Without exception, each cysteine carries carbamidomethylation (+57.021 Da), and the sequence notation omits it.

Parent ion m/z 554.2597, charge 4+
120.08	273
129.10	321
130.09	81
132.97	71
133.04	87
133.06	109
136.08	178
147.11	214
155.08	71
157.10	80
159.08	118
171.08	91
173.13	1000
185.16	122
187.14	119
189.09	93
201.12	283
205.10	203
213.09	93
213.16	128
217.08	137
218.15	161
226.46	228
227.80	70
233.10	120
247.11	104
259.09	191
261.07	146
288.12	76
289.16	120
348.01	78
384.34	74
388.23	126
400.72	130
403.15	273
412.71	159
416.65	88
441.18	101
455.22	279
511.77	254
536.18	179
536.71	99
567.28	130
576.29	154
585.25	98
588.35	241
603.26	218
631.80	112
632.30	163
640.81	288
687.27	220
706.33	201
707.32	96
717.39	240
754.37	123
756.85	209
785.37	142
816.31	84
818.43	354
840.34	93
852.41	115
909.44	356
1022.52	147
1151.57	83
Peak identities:
ion	m/z
a2	173.13
y9	909.44
y1-H2O	129.10
y12 2+	640.81
b2	201.12
y9 2+	455.22
int(TGED)	403.15
y10 2+	511.77
b6	603.26
y1	147.11
y14 2+	756.85
int(TM-CO)	205.10
y13 2+	706.33
int(EE)	259.09
y12-NH3 2+	632.30
y2	218.15
y11 2+	576.29
y10	1022.52
b8-H2O	785.37
y11-H2O 2+	567.28
int(TM)	233.10
int(TG)	159.08
y8	852.41
y12-H2O 2+	631.80
b6-H2O	585.25
y11	1151.57
y1-NH3	130.09
int(TGE)	288.12
ID: TVTGEDVTMEELGGAHTHMAK
P(correct): 99%
Other possibilities: -
PTMs: none | Precursor error: +0.2 ppm | Matched intensity: 55% | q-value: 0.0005 | Residues the ladder does not order: T1-V2, T3-D6, G14-M19

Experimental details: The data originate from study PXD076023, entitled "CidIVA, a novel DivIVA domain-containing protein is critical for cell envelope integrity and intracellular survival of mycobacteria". Sample conditions: organism: Mycobacterium smegmatis; material: cell lysate immunoprecipitate; treatment: anti-FLAG pull-down; time: 12 h growth. Cleaved with trypsin. Instrument = orbitrap; fragmentation = HCD.